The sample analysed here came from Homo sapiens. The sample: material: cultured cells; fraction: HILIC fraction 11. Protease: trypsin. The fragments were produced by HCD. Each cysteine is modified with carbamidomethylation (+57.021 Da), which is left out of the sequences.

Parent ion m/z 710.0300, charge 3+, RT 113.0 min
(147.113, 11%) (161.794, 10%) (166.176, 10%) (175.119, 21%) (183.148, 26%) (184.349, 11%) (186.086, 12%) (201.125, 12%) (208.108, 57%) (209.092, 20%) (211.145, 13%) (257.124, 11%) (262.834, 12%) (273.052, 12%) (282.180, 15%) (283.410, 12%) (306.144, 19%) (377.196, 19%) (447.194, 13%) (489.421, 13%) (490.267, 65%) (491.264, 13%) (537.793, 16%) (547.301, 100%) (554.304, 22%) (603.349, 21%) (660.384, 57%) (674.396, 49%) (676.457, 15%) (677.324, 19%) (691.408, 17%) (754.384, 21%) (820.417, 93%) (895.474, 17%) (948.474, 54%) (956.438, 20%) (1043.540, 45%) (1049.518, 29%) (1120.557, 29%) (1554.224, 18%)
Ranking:
1) Q(deam)PPLALAMGQATQCLGLMAR | uncertain
2) QPPLALAMGQ(deam)ATQCLGLMAR | outside chance
3) QPPLALAMGQATQCLGLMAR picked at isotope +1 | outside chance
Protein's organism: Homo sapiens
Observed mass: 2127.068 Da
Peaks accounted for (top candidate):
y5 547.30
y7 820.42
b5-H2O 490.27
y6 660.38
y8 948.47
y9 1049.52
y10 1120.56
int(PL-CO) 183.15
y1 175.12
b6-H2O 603.35
b2-H2O 209.09
y3 377.20
b3-H2O 306.14
int(PLA) 282.18
int(PL) 211.15
int(GQ) 186.09
int(GQA) 257.12